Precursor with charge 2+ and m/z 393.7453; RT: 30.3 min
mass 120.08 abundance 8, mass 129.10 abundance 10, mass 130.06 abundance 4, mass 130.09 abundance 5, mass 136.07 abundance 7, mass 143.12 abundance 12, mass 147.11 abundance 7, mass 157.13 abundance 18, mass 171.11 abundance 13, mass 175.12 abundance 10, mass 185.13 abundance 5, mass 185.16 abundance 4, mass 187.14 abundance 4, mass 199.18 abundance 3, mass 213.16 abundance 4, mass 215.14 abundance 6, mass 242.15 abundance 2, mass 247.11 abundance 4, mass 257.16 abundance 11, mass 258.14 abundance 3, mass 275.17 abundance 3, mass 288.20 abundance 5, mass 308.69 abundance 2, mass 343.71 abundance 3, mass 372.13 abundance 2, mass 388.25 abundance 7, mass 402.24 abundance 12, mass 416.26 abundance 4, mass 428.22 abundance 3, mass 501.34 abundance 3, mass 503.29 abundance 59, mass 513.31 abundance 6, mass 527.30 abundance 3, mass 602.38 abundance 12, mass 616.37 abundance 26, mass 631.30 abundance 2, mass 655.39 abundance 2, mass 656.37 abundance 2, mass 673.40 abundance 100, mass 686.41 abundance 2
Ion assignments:
mz,ion
673.40,y6
503.29,y4
616.37,y5
171.11,b2
402.24,y3
143.12,a2
175.12,y1
215.14,IT internal
288.20,y2
187.14,IT-28 internal
655.39,y6-18
656.37,y6-17
308.69,y5^2
Likeliest peptide: LGITNLR
How sure: near certain
Chemical formula: C34H63N11O10 | Theoretical neutral mass: 785.4759 Da | Precursor mass error: +0.1 ppm | Explained intensity: 64% | Species: Caenorhabditis elegans | Precursor neutral mass: 785.476 Da | Stretches of unproven order: none

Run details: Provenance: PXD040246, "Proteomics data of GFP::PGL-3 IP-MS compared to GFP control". The biological material was derived from Caenorhabditis elegans. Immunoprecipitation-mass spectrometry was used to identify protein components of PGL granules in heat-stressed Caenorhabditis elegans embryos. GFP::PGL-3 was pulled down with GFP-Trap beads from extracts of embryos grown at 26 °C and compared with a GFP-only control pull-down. The sample: material: embryos; treatment: heat stress (26 °C); extract: GFP-Trap immunoprecipitation. Enzyme used for proteolysis: trypsin. MS/MS on Orbitrap Exploris 480, fragmentation by HCD.